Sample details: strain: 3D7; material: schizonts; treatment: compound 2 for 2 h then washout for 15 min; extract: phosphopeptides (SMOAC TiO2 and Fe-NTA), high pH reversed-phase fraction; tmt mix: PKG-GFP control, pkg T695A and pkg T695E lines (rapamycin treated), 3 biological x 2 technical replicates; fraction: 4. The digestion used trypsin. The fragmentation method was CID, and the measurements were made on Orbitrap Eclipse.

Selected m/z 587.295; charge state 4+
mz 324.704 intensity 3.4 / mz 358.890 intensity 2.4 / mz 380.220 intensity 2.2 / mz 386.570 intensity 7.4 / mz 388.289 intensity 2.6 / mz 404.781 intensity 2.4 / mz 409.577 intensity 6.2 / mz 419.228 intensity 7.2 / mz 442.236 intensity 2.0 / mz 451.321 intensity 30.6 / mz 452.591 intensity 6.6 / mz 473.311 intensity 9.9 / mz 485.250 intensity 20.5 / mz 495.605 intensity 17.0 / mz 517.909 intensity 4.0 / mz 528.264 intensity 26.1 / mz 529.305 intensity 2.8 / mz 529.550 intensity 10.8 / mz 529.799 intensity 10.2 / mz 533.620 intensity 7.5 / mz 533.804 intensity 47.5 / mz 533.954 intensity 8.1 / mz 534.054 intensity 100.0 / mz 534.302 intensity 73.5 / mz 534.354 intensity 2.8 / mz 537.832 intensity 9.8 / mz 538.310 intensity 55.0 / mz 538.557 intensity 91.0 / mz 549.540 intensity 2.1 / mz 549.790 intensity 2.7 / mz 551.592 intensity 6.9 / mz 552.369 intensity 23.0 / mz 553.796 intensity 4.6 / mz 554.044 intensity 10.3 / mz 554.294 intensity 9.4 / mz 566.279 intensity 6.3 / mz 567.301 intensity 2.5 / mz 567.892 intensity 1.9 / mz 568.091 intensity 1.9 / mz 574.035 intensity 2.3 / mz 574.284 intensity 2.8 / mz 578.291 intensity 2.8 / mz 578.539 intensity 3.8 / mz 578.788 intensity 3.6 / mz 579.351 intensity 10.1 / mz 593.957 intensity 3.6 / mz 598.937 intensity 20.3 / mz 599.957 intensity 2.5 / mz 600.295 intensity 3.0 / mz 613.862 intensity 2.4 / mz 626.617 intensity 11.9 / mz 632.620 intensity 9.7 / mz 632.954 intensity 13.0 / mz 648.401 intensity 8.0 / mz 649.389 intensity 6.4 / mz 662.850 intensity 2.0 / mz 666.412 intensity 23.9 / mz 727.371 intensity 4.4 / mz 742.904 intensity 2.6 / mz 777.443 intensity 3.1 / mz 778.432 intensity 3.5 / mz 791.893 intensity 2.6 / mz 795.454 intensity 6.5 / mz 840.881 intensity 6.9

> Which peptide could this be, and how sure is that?
(tmtpro)-AK(tmtpro)HET(ph)S(ph)EENTK(tmtpro)
Confidence: 0.99
Other possibilities: none

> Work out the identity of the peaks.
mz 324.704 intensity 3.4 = y3-H2O++ / mz 358.890 intensity 2.4 = b4+++ / mz 380.220 intensity 2.2 = unknown / mz 386.570 intensity 7.4 = unknown / mz 388.289 intensity 2.6 = unknown / mz 404.781 intensity 2.4 = b2++ / mz 409.577 intensity 6.2 = unknown / mz 419.228 intensity 7.2 = b5+++ / mz 442.236 intensity 2.0 = unknown / mz 451.321 intensity 30.6 = y1 / mz 452.591 intensity 6.6 = unknown / mz 473.311 intensity 9.9 = b3++ / mz 485.250 intensity 20.5 = unknown / mz 495.605 intensity 17.0 = unknown / mz 517.909 intensity 4.0 = b7+++ / mz 528.264 intensity 26.1 = unknown / mz 529.305 intensity 2.8 = unknown / mz 529.550 intensity 10.8 = unknown / mz 529.799 intensity 10.2 = unknown / mz 533.620 intensity 7.5 = unknown / mz 533.804 intensity 47.5 = unknown / mz 533.954 intensity 8.1 = unknown / mz 534.054 intensity 100.0 = unknown / mz 534.302 intensity 73.5 = unknown / mz 534.354 intensity 2.8 = y2-H2O / mz 537.832 intensity 9.8 = b4++ / mz 538.310 intensity 55.0 = unknown / mz 538.557 intensity 91.0 = unknown / mz 549.540 intensity 2.1 = unknown / mz 549.790 intensity 2.7 = unknown / mz 551.592 intensity 6.9 = unknown / mz 552.369 intensity 23.0 = y2 / mz 553.796 intensity 4.6 = unknown / mz 554.044 intensity 10.3 = unknown / mz 554.294 intensity 9.4 = unknown / mz 566.279 intensity 6.3 = unknown / mz 567.301 intensity 2.5 = unknown / mz 567.892 intensity 1.9 = unknown / mz 568.091 intensity 1.9 = unknown / mz 574.035 intensity 2.3 = unknown / mz 574.284 intensity 2.8 = unknown / mz 578.291 intensity 2.8 = unknown / mz 578.539 intensity 3.8 = unknown / mz 578.788 intensity 3.6 = unknown / mz 579.351 intensity 10.1 = b5-H3PO4++ / mz 593.957 intensity 3.6 = unknown / mz 598.937 intensity 20.3 = b9+++ / mz 599.957 intensity 2.5 = unknown / mz 600.295 intensity 3.0 = unknown / mz 613.862 intensity 2.4 = unknown / mz 626.617 intensity 11.9 = unknown / mz 632.620 intensity 9.7 = b10+++ / mz 632.954 intensity 13.0 = b10+++ M+1 / mz 648.401 intensity 8.0 = y3-H2O / mz 649.389 intensity 6.4 = y3-NH3 / mz 662.850 intensity 2.0 = b6-H3PO4++ / mz 666.412 intensity 23.9 = y3 / mz 727.371 intensity 4.4 = b7-H3PO4++ / mz 742.904 intensity 2.6 = unknown / mz 777.443 intensity 3.1 = y4-H2O / mz 778.432 intensity 3.5 = y4-NH3 / mz 791.893 intensity 2.6 = b8-H3PO4++ / mz 795.454 intensity 6.5 = y4 / mz 840.881 intensity 6.9 = b8++